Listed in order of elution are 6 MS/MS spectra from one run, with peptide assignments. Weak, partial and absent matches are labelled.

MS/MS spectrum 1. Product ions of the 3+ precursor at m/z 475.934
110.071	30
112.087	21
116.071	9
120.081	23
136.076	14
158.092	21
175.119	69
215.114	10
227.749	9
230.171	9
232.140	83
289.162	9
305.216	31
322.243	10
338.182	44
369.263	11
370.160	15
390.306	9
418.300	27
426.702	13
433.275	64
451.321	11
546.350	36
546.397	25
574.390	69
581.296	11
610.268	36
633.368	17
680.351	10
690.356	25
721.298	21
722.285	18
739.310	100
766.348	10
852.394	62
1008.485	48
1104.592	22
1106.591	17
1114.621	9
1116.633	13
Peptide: (+304.21)-LGVIEDHS(-18.01)NR
Certainty: 50%
Alternative assignments: (+304.21)-LGVIED(-18.01)HSNR (35%)
The doubt is over which residue is modified.
Neutral mass: 1424.780 Da
Matched peaks for the first candidate:
739.310 y6
574.390 b3
175.119 y1
852.394 y7
1008.485 y9
610.268 y5
305.216 whole tag
110.071 Imm-H
418.300 b1
546.397 a3
158.092 y1-NH3
112.087 Imm-R-NH3
721.298 y6-H2O
722.285 y6-NH3
370.160 y6^2+
426.702 y7^2+
289.162 y2
390.306 a1

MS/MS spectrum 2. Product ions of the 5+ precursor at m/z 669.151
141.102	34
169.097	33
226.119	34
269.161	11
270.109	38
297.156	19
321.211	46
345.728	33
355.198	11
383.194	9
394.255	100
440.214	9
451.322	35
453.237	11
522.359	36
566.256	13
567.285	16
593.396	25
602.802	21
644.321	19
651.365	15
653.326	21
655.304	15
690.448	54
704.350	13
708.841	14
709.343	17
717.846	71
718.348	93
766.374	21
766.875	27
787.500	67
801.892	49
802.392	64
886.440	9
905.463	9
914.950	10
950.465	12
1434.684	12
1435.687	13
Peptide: (+304.21)-DRAEEPMATEPAPAGAPGDLGSQPPAAK(+304.21) selected as M+2
Certainty: 90%
Modifications: a TMTpro tag on the N-terminus and a TMTpro tag on K28; Chemical formula: C131[13C]14H233N35[15N]4O48S; Share of listed intensity explained: 87%; Neutral mass: 3340.719 Da (M+2 peak); Stretches of unproven order: D1-E5, P6-M7, P13-Q23
Matched peaks:
394.255 y5^2+
718.348 b10^2+ iso1
717.846 b10^2+
787.500 y5
802.392 b12^2+ iso1
690.448 y4
801.892 b12^2+
270.109 PGD internal
522.359 y2
451.322 y1
141.102 PA-CO internal
226.119 QP internal
169.097 PA internal
345.728 y4^2+
766.875 b11^2+ iso1
593.396 y3
653.326 b9^2+
602.802 b8^2+
766.374 b11^2+
297.156 APAG internal
644.321 b9-H2O^2+
709.343 b10-H2O^2+ iso1
567.285 b7^2+
708.841 b10-H2O^2+
1435.687 b10 iso1
1434.684 b10
453.237 b5^2+
440.214 PGDLG internal
383.194 PGDL internal
905.463 b5

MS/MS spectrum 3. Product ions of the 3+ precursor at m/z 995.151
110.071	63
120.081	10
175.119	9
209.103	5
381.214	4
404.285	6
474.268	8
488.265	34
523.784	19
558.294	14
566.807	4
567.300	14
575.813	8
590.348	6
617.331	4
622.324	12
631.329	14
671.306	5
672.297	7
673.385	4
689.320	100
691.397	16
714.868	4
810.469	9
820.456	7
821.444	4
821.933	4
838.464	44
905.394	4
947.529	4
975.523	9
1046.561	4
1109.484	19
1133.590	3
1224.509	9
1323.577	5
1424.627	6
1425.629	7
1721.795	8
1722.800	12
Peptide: (+304.21)-VGETFHASQPSLTVDGFTDPSNSER selected as M+1
Certainty: 99%
Modifications: a TMTpro tag on the N-terminus; Chemical formula: C122[13C]7H197N33[15N]2O46; Share of listed intensity explained: 93%; Neutral mass: 2982.431 Da (M+1 peak); Stretches of unproven order: G2-E3, P10-L12, G16-F17, T18-D19, P20-E24
Matched peaks:
689.320 y6
110.071 Imm-H
838.464 b5
488.265 b6^2+
523.784 b7^2+
1109.484 y10
691.397 b4
567.300 b8^2+
558.294 b8-H2O^2+
631.329 b9^2+
1722.800 y16 iso1
622.324 b9-H2O^2+
120.081 Imm-F
175.119 y1
975.523 b6
810.469 a5
1224.509 y11
1721.795 y16
672.297 y6-NH3
820.456 b5-H2O
1425.629 y13 iso1
1424.627 y13
590.348 b3
404.285 b1
1323.577 y12
209.103 HA internal
671.306 y6-H2O
673.385 b4-H2O
821.933 b13-NH3^2+
1046.561 b7
947.529 a6
905.394 y8
1133.590 b8

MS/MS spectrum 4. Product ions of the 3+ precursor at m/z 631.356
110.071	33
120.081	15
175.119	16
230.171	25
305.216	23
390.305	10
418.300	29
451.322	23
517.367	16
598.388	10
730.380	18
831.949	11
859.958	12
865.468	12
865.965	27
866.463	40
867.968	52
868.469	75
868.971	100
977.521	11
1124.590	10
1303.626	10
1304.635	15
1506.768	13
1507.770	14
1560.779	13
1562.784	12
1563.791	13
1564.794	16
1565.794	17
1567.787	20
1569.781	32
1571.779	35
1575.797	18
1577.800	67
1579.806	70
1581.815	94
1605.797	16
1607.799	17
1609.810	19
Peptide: (+304.21)-LVNHFVEEFK(+304.21) with a sodium ion in place of a proton (+21.982 Da); the site is not settled
Certainty: 40%
Neutral mass: 1891.046 Da
Matched peaks:
110.071 Imm-H
418.300 b1
451.322 y1
305.216 whole tag
517.367 b2
120.081 Imm-F
977.521 y5
1124.590 y6
390.305 a1
598.388 y2

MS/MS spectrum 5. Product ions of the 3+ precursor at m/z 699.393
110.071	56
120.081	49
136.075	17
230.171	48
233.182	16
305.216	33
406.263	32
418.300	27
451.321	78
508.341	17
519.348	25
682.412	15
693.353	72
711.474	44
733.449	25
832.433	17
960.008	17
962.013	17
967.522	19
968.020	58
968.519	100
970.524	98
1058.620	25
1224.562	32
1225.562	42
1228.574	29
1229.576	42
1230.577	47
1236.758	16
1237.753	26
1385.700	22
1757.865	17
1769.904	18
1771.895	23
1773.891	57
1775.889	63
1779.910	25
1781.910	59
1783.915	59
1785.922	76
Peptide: (+304.21)-TLYNNQPIDFLK(+304.21) + a sodium ion in place of a proton (+21.982 Da) (site open)
Certainty: 90%
Neutral mass: 2095.157 Da
Matched peaks:
451.321 y1
120.081 Imm-F
711.474 y3
305.216 whole tag
406.263 b1
519.348 b2
1058.620 y6
1385.700 b9
136.075 Imm-Y
682.412 b3

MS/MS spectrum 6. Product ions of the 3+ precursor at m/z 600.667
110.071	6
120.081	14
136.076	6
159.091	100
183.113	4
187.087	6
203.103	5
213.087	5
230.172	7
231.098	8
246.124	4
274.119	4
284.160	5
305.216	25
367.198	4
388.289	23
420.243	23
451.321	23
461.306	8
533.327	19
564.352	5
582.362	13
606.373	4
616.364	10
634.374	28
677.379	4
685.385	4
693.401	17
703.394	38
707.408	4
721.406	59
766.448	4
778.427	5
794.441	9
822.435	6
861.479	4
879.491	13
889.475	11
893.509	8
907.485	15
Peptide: (+304.21)-DLTSWVTE(-18.01)MK(+304.21)
Certainty: 60%
Alternative assignments: (+304.21)-DLTSWVT(-18.01)EMK(+304.21) (30%)
The doubt is over which residue is modified.
Neutral mass: 1798.979 Da
Matched peaks for the first candidate:
159.091 Imm-W
721.406 b4
703.394 b4-H2O
634.374 b3
305.216 whole tag
420.243 b1
451.321 y1
533.327 b2
693.401 y3
907.485 b5
582.362 y2
879.491 a5
889.475 b5-H2O
616.364 b3-H2O
794.441 y4
893.509 y5
564.352 y2-H2O
213.087 TE(-18.01) internal
246.124 SW-CO internal
274.119 SW internal

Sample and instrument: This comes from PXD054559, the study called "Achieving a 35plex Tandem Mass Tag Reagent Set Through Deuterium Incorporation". The sample was taken from Homo sapiens. Recorded for this sample: material: cells. Digestion: trypsin. Fragmentation mode: HCD.